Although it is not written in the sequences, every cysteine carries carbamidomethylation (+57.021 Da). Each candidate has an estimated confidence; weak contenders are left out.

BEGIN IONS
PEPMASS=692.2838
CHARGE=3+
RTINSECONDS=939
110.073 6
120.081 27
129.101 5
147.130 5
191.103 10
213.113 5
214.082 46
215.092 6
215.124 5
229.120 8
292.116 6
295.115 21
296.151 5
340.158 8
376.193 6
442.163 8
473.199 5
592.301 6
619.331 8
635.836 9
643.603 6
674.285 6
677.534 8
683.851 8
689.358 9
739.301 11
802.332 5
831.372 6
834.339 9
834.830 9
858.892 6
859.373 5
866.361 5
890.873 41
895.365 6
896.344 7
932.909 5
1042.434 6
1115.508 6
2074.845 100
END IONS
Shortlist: {"FM[+15.9949]LDDEEHFQEQM[+15.9949]SEK": 0.90}
Molecular formula: C87H127N21O34S2 | Precursor mass error: -0.0 ppm | Bond coverage: 5 of 15 | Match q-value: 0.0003
Identified fragments:
110.07,imm H
120.08,imm F
295.12,b2
802.33,y13-CH4SO^2
834.34,y13^2
890.87,y14^2
895.37,y7
896.34,b7
1042.43,y8
2074.85,precursor

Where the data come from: The sample: organism: Physcomitrella patens. Cleavage enzyme: trypsin. The mass spectrometer used for acquisition was TripleTOF 5600.